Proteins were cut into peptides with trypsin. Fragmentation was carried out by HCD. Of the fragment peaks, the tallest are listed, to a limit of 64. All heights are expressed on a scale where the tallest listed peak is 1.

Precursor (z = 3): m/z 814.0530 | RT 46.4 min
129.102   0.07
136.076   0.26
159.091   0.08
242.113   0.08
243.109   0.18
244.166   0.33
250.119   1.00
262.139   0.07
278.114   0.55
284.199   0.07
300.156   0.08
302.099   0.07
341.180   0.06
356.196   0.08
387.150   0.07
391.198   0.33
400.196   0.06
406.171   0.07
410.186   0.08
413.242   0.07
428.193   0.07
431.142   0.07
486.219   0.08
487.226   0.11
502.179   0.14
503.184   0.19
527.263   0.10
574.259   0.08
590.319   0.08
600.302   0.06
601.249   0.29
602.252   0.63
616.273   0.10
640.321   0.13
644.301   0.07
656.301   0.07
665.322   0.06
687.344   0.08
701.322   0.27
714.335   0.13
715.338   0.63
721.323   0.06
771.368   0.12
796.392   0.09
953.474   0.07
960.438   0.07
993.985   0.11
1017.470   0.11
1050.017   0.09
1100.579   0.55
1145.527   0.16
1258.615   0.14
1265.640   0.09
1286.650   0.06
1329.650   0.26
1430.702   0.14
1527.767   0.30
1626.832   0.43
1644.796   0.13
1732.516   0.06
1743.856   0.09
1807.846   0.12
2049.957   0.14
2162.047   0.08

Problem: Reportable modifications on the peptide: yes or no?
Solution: Yes, oxidation on M13.

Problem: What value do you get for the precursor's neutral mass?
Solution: 2439.137 Da, calculated as (m/z − 1.00728) × 3.

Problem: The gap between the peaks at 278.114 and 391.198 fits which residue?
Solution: The gap comes to 113.084. The residue that fits is leucine or isoleucine (L/I), residue mass 113.084.

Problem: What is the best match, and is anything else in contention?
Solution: {"NYINQYSEVAIQM[+15.9949]VMHMQPK": "fairly confident, 95%"}

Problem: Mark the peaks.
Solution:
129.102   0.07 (y(1)-H2O)
136.076   0.26 (immonium Y)
159.091   0.08 (n/a)
242.113   0.08 (n/a)
243.109   0.18 (n/a)
244.166   0.33 (y(2))
250.119   1.00 (a(2))
262.139   0.07 (n/a)
278.114   0.55 (b(2))
284.199   0.07 (int(VAI))
300.156   0.08 (int(EVA))
302.099   0.07 (n/a)
341.180   0.06 (n/a)
356.196   0.08 (n/a)
387.150   0.07 (n/a)
391.198   0.33 (b(3))
400.196   0.06 (n/a)
406.171   0.07 (int(NQY))
410.186   0.08 (n/a)
413.242   0.07 (int(EVAI))
428.193   0.07 (n/a)
431.142   0.07 (n/a)
486.219   0.08 (n/a)
487.226   0.11 (b(4)-H2O)
502.179   0.14 (n/a)
503.184   0.19 (n/a)
527.263   0.10 (n/a)
574.259   0.08 (n/a)
590.319   0.08 (n/a)
600.302   0.06 (n/a)
601.249   0.29 (n/a)
602.252   0.63 (n/a)
616.273   0.10 (b(5)-NH3)
640.321   0.13 (y(5))
644.301   0.07 (n/a)
656.301   0.07 (n/a)
665.322   0.06 (y(11)++)
687.344   0.08 (n/a)
701.322   0.27 (n/a)
714.335   0.13 (n/a)
715.338   0.63 (n/a)
721.323   0.06 (n/a)
771.368   0.12 (y(6))
796.392   0.09 (n/a)
953.474   0.07 (y(8)-CH4SO)
960.438   0.07 (b(16)-H2O++)
993.985   0.11 (n/a)
1017.470   0.11 (y(8))
1050.017   0.09 (n/a)
1100.579   0.55 (n/a)
1145.527   0.16 (y(9))
1258.615   0.14 (y(10))
1265.640   0.09 (n/a)
1286.650   0.06 (n/a)
1329.650   0.26 (y(11))
1430.702   0.14 (n/a)
1527.767   0.30 (n/a)
1626.832   0.43 (n/a)
1644.796   0.13 (y(14))
1732.516   0.06 (n/a)
1743.856   0.09 (y(15)-CH4SO)
1807.846   0.12 (y(15))
2049.957   0.14 (y(17))
2162.047   0.08 (n/a)

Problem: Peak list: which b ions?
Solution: b2 and b3.

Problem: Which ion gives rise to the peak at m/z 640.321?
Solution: Peak m/z 640.321 -> y(5): the last 5 residues (HMQPK), charge 1+.

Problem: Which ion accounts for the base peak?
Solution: The ion observed at m/z 250.119 is a(2). It represents the first 2 residues (NY), charge 1+, minus CO.

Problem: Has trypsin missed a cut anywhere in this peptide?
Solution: Missed cleavages: none.